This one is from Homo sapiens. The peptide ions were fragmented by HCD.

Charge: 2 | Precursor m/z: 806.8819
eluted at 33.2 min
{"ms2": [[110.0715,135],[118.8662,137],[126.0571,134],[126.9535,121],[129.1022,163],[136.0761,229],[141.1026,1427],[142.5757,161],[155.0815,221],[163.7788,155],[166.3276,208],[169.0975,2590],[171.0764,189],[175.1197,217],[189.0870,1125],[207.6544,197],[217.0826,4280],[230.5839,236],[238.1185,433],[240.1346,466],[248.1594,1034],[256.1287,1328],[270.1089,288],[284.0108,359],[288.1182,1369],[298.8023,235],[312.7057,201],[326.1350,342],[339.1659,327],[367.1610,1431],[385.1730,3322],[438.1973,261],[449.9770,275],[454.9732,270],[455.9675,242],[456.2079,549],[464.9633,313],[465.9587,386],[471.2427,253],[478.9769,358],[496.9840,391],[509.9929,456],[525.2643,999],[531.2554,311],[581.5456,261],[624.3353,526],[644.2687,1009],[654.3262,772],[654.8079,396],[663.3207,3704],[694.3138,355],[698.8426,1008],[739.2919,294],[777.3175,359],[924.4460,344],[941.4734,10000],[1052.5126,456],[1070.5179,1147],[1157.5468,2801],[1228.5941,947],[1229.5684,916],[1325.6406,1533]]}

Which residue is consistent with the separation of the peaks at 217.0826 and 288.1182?
Gap: 71.0356 | Match: alanine (A) | Residue mass: 71.0371

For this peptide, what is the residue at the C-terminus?
That is lysine (K).

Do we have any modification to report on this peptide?
None.

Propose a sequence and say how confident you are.
SEAPASEPGYVNYTK
Probability: 99%
Competing matches: none found

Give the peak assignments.
129.1022 y1-H2O, 136.0761 imm(Y), 141.1026 int(AP-CO), 155.0815 int(PG), 169.0975 int(AP), 189.0870 a2, 217.0826 b2, 238.1185 int(PAS-H2O), 240.1346 int(APA), 248.1594 y2, 256.1287 int(PAS), 270.1089 b3-H2O, 288.1182 b3, 367.1610 b4-H2O, 385.1730 b4, 438.1973 b5-H2O, 456.2079 b5, 471.2427 y8²⁺, 525.2643 y4, 531.2554 int(PGYVN), 624.3353 y5, 654.3262 y12-H2O²⁺, 654.8079 y12-NH3²⁺, 663.3207 y12²⁺, 698.8426 y13²⁺, 924.4460 y8-NH3, 941.4734 y8, 1052.5126 y9-H2O, 1070.5179 y9, 1157.5468 y10, 1228.5941 y11, 1325.6406 y12

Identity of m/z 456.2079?
m/z 456.2079 is labelled b5, which refers to the first 5 residues (SEAPA), charge 1+.